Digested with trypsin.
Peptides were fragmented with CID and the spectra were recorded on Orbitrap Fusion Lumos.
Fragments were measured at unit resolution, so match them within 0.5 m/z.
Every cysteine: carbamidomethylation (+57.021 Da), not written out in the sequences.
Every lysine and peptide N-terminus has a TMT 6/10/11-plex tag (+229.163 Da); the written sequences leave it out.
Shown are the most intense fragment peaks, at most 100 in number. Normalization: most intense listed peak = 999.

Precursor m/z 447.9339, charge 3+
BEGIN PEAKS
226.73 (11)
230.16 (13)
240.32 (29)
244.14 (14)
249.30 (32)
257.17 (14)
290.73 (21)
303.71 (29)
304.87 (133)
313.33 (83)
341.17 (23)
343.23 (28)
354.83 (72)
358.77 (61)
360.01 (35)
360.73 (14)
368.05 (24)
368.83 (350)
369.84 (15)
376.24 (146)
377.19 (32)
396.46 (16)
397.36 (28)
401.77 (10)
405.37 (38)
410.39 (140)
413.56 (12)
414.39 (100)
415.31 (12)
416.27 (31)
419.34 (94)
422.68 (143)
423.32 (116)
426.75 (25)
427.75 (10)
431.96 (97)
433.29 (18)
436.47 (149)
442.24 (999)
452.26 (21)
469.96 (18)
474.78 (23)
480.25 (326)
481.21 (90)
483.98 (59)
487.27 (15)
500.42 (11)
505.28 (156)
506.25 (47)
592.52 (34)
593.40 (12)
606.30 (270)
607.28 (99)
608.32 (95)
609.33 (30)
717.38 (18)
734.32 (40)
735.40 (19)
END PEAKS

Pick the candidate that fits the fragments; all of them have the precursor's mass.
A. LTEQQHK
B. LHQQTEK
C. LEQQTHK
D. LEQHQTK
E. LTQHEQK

B, which is LHQQTEK.

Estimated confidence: very high, 98%
Labelled peaks:
precursor-H2O+++ 442.24
b4++ 368.83
b2 480.25
y3 606.30
y2 505.28
y1 376.24
y5-H2O++ 422.68
b5-H2O++ 410.39
b3++ 304.87
y3 13C 607.28
y5++ 431.96
b5++ 419.34
b2 13C 481.21
y2 13C 506.25
y4 734.32
y1 13C 377.19
y3++ 303.71
b1 343.23
a2 452.26
y4 13C 735.40